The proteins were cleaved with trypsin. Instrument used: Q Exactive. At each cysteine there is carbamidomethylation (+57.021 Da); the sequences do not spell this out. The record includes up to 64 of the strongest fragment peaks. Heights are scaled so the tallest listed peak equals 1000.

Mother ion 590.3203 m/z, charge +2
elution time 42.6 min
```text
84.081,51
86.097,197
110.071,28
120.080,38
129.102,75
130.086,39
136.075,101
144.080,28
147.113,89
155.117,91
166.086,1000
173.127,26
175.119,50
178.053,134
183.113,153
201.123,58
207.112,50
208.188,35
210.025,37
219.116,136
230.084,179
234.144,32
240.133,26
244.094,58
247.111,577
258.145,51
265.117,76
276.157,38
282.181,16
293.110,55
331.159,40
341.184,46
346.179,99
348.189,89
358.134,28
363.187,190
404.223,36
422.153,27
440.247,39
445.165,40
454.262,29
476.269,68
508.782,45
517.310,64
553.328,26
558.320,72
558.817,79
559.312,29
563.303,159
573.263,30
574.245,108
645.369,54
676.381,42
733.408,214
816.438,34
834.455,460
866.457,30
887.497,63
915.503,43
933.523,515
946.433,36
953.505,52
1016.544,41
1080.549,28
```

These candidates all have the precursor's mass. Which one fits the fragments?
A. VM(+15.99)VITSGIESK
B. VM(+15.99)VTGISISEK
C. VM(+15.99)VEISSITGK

B fits best. Match counts for b and y ions: 9 for A, 12 for B and 6 for C.

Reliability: almost certain
Marked peaks:
  247.111 b2
  933.523 y9
  834.455 y8
  733.408 y7
  86.097 Imm-L/I
  363.187 y3
  563.303 y5
  183.113 b2-CH4SO
  219.116 a2
  346.179 b3
  147.113 y1
  558.817 prec-CH4SO 2+ M+1
  129.102 y1-H2O
  558.320 prec-CH4SO 2+
  476.269 y4
  201.123 int VT
  84.081 Imm-K-NH3
  258.145 y2-H2O
  676.381 y6
  130.086 y1-NH3
  440.247 b5-CH4SO
  276.157 y2
  816.438 y8-H2O
  1080.549 y10
  173.127 int VT-CO
  282.181 b3-CH4SO